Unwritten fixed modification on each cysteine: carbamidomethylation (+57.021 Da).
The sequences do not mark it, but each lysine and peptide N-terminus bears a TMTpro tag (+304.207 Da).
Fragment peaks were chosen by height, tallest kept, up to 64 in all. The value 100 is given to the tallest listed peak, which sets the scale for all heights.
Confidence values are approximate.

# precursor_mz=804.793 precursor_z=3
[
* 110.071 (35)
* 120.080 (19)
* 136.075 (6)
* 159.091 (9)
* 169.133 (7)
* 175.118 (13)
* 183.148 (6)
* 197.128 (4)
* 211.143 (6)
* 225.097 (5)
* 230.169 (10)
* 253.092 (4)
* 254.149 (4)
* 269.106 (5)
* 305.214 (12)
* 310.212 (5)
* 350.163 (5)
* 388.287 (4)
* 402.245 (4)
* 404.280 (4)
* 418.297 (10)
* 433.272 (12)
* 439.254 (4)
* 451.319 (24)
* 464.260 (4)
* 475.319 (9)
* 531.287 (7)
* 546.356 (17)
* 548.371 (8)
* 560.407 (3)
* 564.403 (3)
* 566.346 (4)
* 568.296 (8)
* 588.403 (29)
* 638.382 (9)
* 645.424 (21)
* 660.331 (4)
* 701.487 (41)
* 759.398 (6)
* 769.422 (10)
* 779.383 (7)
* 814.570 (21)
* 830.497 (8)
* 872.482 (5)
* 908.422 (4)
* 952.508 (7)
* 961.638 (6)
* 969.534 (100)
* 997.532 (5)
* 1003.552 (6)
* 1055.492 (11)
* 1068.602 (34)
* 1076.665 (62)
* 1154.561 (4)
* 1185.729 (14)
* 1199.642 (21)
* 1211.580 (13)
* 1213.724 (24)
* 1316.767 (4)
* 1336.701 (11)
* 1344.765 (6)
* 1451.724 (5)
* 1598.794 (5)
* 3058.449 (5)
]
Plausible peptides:
1. LGLILFDHMVPLVEEINR, probability 0.99
Explained intensity: 72%
Backbone bonds with an ion: 16 of 17
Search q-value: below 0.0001
Source protein: Integrator complex subunit 15 (Ints15, Q8BGA7)
Measured neutral mass: 2411.357 Da
Fragment annotation: imm(H) at 110.07, imm(F) at 120.08, int(VP-28) at 169.13, y1 at 175.12, int(PL-28) at 183.15, int(VP) at 197.13, int(PL) at 211.14, int(DH-28) at 225.10, int(DH) at 253.09, int(HM) at 269.11, tag ion at 305.21, int(VPL) at 310.21, y3 at 402.25, b1 at 418.30, int(PLVE) at 439.25, b2 at 475.32, y4 at 531.29, a3 at 560.41, int(PLVEE) at 568.30, b3 at 588.40, y5 at 660.33, b4 at 701.49, y6 at 759.40, b5 at 814.57, y7 at 872.48, y8-17 at 952.51, b6 at 961.64, y8 at 969.53, y9 at 1068.60, b7 at 1076.67, a8 at 1185.73, y10 at 1199.64, b8 at 1213.72, a9 at 1316.77, y11 at 1336.70, b9 at 1344.77, y12 at 1451.72, y13 at 1598.79

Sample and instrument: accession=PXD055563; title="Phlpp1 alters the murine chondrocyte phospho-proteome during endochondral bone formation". Source organism: Mus musculus. Recorded for this sample: material: chondrocytes; extract: total protein (unenriched); fraction: 09. Cleavage enzyme: trypsin. Instrument used: Orbitrap Fusion Lumos.